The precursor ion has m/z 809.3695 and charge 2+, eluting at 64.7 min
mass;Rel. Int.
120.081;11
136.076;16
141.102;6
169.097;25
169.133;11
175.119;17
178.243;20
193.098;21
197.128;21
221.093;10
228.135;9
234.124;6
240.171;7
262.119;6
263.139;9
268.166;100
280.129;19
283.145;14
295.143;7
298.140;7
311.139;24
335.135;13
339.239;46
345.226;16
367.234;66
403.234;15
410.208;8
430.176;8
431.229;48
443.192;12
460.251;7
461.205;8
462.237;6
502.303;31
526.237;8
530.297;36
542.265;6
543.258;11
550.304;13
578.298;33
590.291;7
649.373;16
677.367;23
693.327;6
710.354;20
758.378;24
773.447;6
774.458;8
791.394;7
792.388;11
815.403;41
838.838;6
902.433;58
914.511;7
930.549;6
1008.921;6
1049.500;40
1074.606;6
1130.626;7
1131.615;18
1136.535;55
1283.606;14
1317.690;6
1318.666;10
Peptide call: GYNFSFSGPASQAER (99%)
PTMs: none; Matched intensity: 28%; Cleavages seen: 9 of 14; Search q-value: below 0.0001; Residues the ladder does not order: G1-Y2, P9-A10, S11-E14
Marked peaks:
y9: 902.433
y11: 1136.535
y8: 815.403
y10: 1049.500
y7: 758.378
a2: 193.098
y1: 175.119
Y immonium: 136.076
y12: 1283.606
b3: 335.135
F immonium: 120.081
b2: 221.093
y5: 590.291

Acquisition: The specimen is from Moorella thermoacetica ATCC 39073. Conditions of this sample: strain: ATCC 39073. The digest was prepared with trypsin. Run on Orbitrap Fusion Lumos, fragmented with HCD.